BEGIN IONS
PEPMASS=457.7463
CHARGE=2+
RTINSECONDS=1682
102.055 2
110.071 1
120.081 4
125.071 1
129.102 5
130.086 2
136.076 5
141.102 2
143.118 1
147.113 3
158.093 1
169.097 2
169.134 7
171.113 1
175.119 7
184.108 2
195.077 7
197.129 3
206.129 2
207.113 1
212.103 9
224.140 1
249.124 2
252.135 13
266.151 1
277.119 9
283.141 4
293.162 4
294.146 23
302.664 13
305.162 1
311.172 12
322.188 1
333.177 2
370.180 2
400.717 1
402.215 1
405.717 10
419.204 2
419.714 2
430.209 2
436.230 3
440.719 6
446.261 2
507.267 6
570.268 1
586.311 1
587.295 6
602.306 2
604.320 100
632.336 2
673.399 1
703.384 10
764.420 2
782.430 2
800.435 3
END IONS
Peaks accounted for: {"y_1": 175.119, "y_2": 322.188, "y_3": 436.230, "y_4": 507.267, "y_5": 604.320, "y_5^2": 302.664, "y_6": 703.384, "y_7": 800.435, "b_2": 212.103, "b_3": 311.172, "y_1-NH3": 158.093, "y_2-NH3": 305.162, "y_3-NH3": 419.204, "y_5-NH3": 587.295, "b_2-NH3": 195.077, "b_3-H2O": 293.162, "b_3-NH3": 294.146, "a_2": 184.108, "int(PA-CO)": 141.102, "int(PA)": 169.097, "int(PV-CO)": 169.134, "int(PV)": 197.129, "int(PAN)": 283.141, "int(PANF)": 430.209, "imm F": 120.081}
Best candidate: NPVPANFR - confident
PTMs: none
Elemental formula: C41H63N13O11
Theoretical neutral mass: 913.4770 Da
Matched intensity: 73%
Bond coverage: 7 of 7
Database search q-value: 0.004
Measured neutral mass: 913.478 Da
Peptide ends: one end was not made by the enzyme
Order taken from the database: none

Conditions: Cleaved with trypsin. Instrument: Orbitrap Fusion Lumos.